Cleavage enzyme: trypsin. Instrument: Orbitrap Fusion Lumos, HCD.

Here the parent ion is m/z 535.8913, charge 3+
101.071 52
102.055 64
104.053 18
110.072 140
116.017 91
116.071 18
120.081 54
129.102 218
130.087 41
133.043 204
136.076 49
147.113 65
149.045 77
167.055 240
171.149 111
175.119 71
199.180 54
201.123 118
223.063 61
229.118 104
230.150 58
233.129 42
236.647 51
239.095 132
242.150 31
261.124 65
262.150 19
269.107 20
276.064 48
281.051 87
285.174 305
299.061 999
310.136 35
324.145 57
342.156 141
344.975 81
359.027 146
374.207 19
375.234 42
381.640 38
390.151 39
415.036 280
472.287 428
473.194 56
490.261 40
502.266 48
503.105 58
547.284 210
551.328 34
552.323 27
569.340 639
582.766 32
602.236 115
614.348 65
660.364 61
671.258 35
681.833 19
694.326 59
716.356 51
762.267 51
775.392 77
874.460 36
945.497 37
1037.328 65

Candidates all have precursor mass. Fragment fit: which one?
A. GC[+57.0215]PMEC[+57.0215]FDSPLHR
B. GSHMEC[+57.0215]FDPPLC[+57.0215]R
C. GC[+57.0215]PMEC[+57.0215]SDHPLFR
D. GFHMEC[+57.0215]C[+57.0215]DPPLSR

D fits best. Matches (b and y ions) = 1 for A, 1 for B, 1 for C and 13 for D.

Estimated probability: 0.99
Peak annotations:
175.12  y1 +R
262.15  y2 +S
375.23  y3 +L
472.29  y4 +P
236.65  y4++
569.34  y5 +P
285.17  y5++
342.16  b3 +GFH
473.19  b4 +M
602.24  b5 +E
762.27  b6 +C[+57.0215]
381.64  b6++
1037.33  b8 +C[+57.0215]D
551.33  y5-H2O
324.15  b3-H2O
102.06  E immonium
104.05  M immonium
110.07  H immonium
120.08  F immonium
133.04  C(cam) immonium
Looks chimeric with: TKPYIQVDIGGGQTK/3 at m/z 535.63, with y1 147.11, b2 230.15, y5 490.26, y6 547.28, y7 660.36, y8 775.39, y9 874.46, b8 945.50